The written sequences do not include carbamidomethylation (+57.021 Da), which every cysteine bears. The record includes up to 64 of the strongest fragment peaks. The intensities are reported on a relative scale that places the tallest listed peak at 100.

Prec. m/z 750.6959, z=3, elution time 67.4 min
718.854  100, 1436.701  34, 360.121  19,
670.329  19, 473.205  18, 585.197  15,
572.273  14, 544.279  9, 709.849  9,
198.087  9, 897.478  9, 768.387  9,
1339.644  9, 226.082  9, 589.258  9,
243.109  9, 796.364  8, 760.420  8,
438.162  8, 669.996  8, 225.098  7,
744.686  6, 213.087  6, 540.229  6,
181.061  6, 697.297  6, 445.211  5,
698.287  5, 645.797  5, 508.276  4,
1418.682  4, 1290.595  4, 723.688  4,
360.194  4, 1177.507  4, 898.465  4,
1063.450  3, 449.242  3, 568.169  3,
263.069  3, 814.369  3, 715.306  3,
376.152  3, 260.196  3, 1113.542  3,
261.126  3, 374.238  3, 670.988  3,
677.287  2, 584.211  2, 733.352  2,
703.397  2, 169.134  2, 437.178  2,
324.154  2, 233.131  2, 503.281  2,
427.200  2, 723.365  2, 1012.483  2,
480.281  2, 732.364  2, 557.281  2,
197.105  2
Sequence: QNPDM[+15.9949]LVPPETDHGTVENLK (prob. 0.99)
Mods: oxidation on M5; Molecular formula: C95H152N26O35S; Calculated monoisotopic mass: 2249.0634 Da; Precursor mass error: +1.1 ppm; Intensity explained: 81%; Bond coverage: 11 of 19; From protein: Oxalate decarboxylase (BATR1942_14555, A0ABN3ZFJ5); Precursor neutral mass: 2249.066 Da
Peak identities: int(PD) (213.087) | b2-H2O (225.098) | b2-NH3 (226.082) | int(M[+15.9949]L-CO) (233.131) | b2 (243.109) | y2 (260.196) | int(M[+15.9949]L) (261.126) | int(DM[+15.9949]) (263.069) | int(PPE) (324.154) | int(PDM[+15.9949]) (360.121) | int(M[+15.9949]LV) (360.194) | y3 (374.238) | int(DM[+15.9949]L) (376.152) | b4-H2O (437.178) | b4-NH3 (438.162) | y8²⁺ (449.242) | int(PDM[+15.9949]L) (473.205) | y4 (503.281) | int(PPETD) (540.229) | y10²⁺ (557.281) | int(PDM[+15.9949]LV) (572.273) | b5-H2O (584.211) | b5-NH3 (585.197) | y18³⁺ (669.996) | y12²⁺ (670.329) | int(PPETDH) (677.287) | b6-H2O (697.297) | y6 (703.397) | y13-H2O²⁺ (709.849) | b6 (715.306) | y13²⁺ (718.854) | precursor-H2O³⁺ (744.686) | y7 (760.420) | y14²⁺ (768.387) | b7-H2O (796.364) | b7 (814.369) | y8 (897.478) | y10 (1113.542) | y12 (1339.644) | y13-H2O (1418.682) | y13 (1436.701)

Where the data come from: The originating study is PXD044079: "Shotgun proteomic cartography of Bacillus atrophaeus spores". The sample is from Bacillus atrophaeus ATCC 9372. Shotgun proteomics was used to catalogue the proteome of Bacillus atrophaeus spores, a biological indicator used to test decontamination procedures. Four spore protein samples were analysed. Digested with trypsin. Note that the instrument was Q Exactive HF.